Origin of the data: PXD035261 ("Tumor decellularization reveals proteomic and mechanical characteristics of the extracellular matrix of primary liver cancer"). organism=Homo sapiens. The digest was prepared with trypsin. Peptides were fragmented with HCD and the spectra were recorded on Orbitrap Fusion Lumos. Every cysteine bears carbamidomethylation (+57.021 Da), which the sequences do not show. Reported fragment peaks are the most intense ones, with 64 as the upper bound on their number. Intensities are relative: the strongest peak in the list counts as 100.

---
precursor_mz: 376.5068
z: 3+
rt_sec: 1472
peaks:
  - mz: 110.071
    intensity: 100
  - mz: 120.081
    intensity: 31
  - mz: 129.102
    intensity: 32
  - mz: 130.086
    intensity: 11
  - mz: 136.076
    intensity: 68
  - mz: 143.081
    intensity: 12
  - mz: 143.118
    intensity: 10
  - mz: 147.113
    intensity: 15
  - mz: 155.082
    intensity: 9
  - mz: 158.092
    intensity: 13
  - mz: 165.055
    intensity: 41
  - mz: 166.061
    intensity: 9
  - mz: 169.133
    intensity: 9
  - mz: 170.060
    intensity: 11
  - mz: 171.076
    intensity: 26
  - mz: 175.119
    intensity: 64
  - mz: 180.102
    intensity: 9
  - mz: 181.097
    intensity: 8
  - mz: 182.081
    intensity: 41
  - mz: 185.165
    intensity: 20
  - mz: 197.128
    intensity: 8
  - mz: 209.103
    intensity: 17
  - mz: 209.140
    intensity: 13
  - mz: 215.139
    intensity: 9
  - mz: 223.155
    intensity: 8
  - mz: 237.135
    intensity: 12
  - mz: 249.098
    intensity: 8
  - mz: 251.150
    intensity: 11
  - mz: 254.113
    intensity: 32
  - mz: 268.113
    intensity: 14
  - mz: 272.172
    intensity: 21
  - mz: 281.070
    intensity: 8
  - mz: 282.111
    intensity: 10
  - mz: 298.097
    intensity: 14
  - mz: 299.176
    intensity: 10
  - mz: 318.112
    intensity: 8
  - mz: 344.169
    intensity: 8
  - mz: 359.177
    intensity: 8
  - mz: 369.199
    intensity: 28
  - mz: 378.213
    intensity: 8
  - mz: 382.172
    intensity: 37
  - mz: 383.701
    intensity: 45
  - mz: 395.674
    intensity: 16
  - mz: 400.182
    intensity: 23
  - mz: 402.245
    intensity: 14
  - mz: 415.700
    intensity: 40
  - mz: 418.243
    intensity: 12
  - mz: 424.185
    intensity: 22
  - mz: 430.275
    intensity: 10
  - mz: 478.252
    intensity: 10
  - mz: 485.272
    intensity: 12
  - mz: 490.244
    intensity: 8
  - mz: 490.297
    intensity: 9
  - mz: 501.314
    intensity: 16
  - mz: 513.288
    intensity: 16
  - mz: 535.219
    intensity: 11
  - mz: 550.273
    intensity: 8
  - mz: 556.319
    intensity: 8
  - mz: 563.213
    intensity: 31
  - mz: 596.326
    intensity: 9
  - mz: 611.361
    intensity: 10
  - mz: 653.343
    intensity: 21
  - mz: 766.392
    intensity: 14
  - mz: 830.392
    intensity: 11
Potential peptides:
1. CHAGHLNGVY, probability 0.85
Modified residues: only the fixed ones | Molecular formula: C48H70N16O14S | Precursor mass error: +0.7 ppm | Intensity explained: 26% | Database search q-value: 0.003 | Source protein: Fibrinogen gamma chain (FGG, P02679) | Location: 365-374 | Taxon: Homo sapiens | Measured neutral mass: 1126.499 Da | Termini: one end was not made by the enzyme | Residues the ladder does not order: C1-H2, A3-H5, L6-N7
Matched peaks: 110.071 is immonium H, 136.076 is immonium Y, 182.081 is y1, 282.111 is b5++, 298.097 is b2, 395.674 is b7++, 424.185 is b8++, 535.219 is a5, 563.213 is b5